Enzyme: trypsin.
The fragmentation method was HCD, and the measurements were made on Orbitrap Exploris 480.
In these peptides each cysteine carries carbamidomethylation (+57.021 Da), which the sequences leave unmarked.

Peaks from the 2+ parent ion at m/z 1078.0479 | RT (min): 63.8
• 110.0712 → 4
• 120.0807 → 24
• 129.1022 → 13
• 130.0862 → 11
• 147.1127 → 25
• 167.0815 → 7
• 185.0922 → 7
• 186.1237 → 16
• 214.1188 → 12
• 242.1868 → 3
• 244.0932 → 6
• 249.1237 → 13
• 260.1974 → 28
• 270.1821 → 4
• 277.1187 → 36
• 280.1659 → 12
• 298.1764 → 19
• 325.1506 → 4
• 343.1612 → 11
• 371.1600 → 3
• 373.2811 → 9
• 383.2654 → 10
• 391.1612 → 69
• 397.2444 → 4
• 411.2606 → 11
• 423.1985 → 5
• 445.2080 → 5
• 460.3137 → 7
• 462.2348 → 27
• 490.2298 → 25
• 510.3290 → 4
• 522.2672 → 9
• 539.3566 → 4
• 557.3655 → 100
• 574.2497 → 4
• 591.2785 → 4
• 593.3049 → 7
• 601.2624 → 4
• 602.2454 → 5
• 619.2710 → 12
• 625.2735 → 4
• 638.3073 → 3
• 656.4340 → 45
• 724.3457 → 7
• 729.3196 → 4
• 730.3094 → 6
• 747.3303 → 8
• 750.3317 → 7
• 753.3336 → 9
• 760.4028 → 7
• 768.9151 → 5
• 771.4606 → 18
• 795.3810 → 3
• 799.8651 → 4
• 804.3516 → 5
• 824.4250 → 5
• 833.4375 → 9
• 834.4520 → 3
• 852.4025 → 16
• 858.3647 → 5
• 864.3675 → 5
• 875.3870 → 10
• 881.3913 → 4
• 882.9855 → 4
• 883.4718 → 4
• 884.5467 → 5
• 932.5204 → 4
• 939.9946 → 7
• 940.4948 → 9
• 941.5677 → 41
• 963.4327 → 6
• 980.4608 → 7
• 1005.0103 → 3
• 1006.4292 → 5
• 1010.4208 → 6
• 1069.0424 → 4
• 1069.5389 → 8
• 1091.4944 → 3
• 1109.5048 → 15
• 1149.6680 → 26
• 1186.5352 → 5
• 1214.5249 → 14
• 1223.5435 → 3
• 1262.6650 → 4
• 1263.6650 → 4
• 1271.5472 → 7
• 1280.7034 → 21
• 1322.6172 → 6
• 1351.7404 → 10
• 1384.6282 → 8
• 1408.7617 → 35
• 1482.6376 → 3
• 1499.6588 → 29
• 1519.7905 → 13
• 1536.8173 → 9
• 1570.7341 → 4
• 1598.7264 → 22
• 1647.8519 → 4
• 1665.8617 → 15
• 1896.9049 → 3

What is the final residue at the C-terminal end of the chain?
Lysine (K).

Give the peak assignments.
ion	m/z
y1 +K	147.1127
y2 +I	260.1974
y3 +L	373.2811
y4 +S	460.3137
y5 +P	557.3655
y6 +V	656.4340
y7 +D	771.4606
y8 +I	884.5467
y9 +G	941.5677
y11 +AH	1149.6680
y12 +M	1280.7034
y13 +A	1351.7404
y14 +G	1408.7617
y15 +Q	1536.8173
y15 2+	768.9151
y16 +E	1665.8617
y16 2+	833.4375
y18 2+ +NV	939.9946
b2 +FE	277.1187
b3 +N	391.1612
b4 +V	490.2298
b5 +E	619.2710
b6 +Q	747.3303
b7 +G	804.3516
b8 +A	875.3870
b9 +M	1006.4292
b11 +AH	1214.5249
b12 +G	1271.5472
b13 +I	1384.6282
b14 +D	1499.6588
b14 2+	750.3317
b15 +V	1598.7264
b15 2+	799.8651
y1-H2O	129.1022
y1-NH3	130.0862
y2-H2O	242.1868
y5-H2O	539.3566
y12-NH3	1263.6650
y15-NH3	1519.7905
y15-NH3 2+	760.4028
y16-H2O	1647.8519
y16-H2O 2+	824.4250
b5-H2O	601.2624
b5-NH3	602.2454
b6-H2O	729.3196
b6-NH3	730.3094
b8-NH3	858.3647
b14-NH3	1482.6376
a2	249.1237
a4	462.2348
a5	591.2785
a11	1186.5352
a15	1570.7341
p-H2O 2+	1069.0424
p-NH3 2+	1069.5389
PS-H2O internal	167.0815
PS internal	185.0922
NV-CO internal	186.1237
NV internal	214.1188
EN internal	244.0932
PSL-H2O internal	280.1659
PSL internal	298.1764
ENV-H2O internal	325.1506
ENV internal	343.1612
VPSL internal	397.2444
PSLI internal	411.2606
HGID internal	423.1985
immonium H	110.0712
immonium F	120.0807
y18 2+ 13C	940.4948

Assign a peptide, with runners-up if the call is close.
{"FENVEQGAMAHGIDVPSLIK": 0.99}

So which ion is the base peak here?
m/z 557.3655 = y5; the last 5 residues (PSLIK), charge 1+.